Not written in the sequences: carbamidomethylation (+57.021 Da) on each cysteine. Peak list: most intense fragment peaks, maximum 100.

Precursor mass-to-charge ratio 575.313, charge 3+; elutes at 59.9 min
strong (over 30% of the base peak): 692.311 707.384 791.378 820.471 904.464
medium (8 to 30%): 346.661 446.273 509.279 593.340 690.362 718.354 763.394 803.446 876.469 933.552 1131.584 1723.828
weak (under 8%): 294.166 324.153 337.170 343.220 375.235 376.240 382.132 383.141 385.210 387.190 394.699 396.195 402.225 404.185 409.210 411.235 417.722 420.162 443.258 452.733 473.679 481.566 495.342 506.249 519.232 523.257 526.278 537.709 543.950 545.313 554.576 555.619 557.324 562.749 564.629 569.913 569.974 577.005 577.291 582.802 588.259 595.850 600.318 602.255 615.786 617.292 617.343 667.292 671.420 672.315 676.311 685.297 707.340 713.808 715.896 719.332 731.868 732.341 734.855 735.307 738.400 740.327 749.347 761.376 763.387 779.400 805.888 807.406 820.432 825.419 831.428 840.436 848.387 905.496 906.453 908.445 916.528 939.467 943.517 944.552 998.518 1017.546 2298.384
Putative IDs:
  RHPDADVLINFASLR (0.99)
PTMs: none | Calculated monoisotopic mass: 1722.9166 Da | Share of listed intensity explained: 66% | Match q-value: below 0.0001 | Order taken from the database: R1-H2, P3-D4, S13-R15
What each peak is: {"294.166": "b2+", "346.661": "b6++", "375.235": "y3+", "387.190": "b7-H2O++", "396.195": "b7++", "402.225": "y7-NH3++", "446.273": "y4+", "452.733": "b8++", "506.249": "b4+", "509.279": "b9++", "577.291": "b5+", "593.340": "y5+", "690.362": "y6-NH3+", "692.311": "b6+", "707.384": "y6+", "715.896": "y13++", "763.387": "a7+", "791.378": "b7+", "803.446": "y7-NH3+", "820.471": "y7+", "876.469": "a8+", "904.464": "b8+", "916.528": "y8-NH3+", "933.552": "y8+", "1017.546": "b9+", "1131.584": "b10+"}

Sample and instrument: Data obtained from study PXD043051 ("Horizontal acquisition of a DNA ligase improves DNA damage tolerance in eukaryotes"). The sample under study is from Adineta vaga. Conditions of this sample: material: whole animal soluble protein extract. Protease used: trypsin. Acquisition was done on timsTOF Pro.